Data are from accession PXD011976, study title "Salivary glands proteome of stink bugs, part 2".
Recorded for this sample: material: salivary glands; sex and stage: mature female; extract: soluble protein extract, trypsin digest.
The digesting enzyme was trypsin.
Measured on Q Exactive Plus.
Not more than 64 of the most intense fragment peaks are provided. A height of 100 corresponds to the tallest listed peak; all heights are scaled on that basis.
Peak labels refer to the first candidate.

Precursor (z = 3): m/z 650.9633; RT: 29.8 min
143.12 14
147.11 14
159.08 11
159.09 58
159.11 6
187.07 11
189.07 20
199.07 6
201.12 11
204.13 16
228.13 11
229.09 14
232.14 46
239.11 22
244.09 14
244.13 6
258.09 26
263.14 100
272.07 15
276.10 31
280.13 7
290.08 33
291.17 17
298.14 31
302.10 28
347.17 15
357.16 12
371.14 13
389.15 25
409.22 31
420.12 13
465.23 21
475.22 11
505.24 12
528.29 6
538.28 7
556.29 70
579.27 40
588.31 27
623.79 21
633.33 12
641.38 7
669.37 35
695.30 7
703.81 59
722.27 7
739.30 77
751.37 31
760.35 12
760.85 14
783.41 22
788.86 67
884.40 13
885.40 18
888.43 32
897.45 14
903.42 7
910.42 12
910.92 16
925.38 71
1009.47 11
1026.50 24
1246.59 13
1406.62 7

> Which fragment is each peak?
b2+: 189.07
y2+: 232.14
internal GSV: 244.13
b3-H2O+: 258.09
b3+: 276.10
y3+: 347.17
b4-H2O+: 357.16
internal C[Carbamidomethyl]GSD: 420.12
y4+: 475.22
y5+: 588.31
y11++: 623.79
y12-NH3++: 695.30
y12++: 703.81
y6+: 751.37
y13++: 760.35
y13++ M+1: 760.85
y14++: 788.86
y7+: 888.43
y17++: 910.42
y17++ M+1: 910.92
y11+: 1246.59
y12+: 1406.62

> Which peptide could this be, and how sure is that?
1. MGSVGIC[Carbamidomethyl]GSDVHYLQN[Deamidated]GR [0.99]

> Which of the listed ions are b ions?
b2 and b3.

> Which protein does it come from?
Sorbitol dehydrogenase (NEZAVI_LOCUS14826, A0A9P0MX59), residues 35 to 52.

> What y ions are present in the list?
y2, y3, y4, y5, y6, y7, y11, y12, y13, y14 and y17.